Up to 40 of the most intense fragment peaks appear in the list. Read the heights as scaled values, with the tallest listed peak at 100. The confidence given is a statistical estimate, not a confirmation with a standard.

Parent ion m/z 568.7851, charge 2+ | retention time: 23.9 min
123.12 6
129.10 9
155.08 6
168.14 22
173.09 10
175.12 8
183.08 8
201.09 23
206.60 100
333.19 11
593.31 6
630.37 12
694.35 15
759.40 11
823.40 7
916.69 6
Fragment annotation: y1 175.12; y3 333.19; y5 593.31; y6 694.35; y7 823.40; b2 201.09; y7-CH4SO 759.40; b2-H2O 183.08; a2 173.09
Interpretation: EALETLM[+15.9949]TGR - very strong, 99%
Modifications: oxidation on M7; Elemental formula: C46H81N13O18S; Precursor mass error: +1.2 ppm; Intensity explained: 39%; Bonds covered: 6 of 9; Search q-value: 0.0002; Protein match: AMP phosphorylase (PF1607, Q8U0I2); Protein positions: 336-345; Protein's organism: Pyrococcus furiosus; Measured neutral mass: 1135.556 Da

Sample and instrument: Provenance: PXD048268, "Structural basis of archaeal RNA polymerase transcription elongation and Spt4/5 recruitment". The material is from Pyrococcus furiosus. The proteins were cleaved with trypsin. The instrument was Q Exactive HF.